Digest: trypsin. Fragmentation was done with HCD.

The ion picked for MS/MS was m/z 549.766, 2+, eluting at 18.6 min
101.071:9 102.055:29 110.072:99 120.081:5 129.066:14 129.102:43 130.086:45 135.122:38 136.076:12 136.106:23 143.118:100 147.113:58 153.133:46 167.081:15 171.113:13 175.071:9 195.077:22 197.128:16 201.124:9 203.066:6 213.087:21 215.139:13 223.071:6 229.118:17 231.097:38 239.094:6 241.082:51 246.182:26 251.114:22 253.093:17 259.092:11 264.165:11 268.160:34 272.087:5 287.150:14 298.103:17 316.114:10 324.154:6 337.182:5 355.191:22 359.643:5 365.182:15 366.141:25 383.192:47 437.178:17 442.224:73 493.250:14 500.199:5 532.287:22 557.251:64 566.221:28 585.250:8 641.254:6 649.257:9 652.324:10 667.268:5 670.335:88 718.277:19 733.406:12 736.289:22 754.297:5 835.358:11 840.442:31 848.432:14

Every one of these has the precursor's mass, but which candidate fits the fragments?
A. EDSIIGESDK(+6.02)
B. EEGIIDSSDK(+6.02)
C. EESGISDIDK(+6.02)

Answer: B, EEGIIDSSDK(+6.02).

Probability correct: 0.99
Interpreted peaks:
* 102.055 = a1
* 135.122 = y1-H2O
* 136.106 = y1-NH3
* 153.133 = y1
* 231.097 = a2
* 241.082 = b2-H2O
* 259.092 = b2
* 268.160 = y2
* 298.103 = b3-H2O
* 316.114 = b3
* 337.182 = y3-H2O
* 355.191 = y3
* 442.224 = y4
* 557.251 = y5
* 652.324 = y6-H2O
* 670.335 = y6
* 840.442 = y8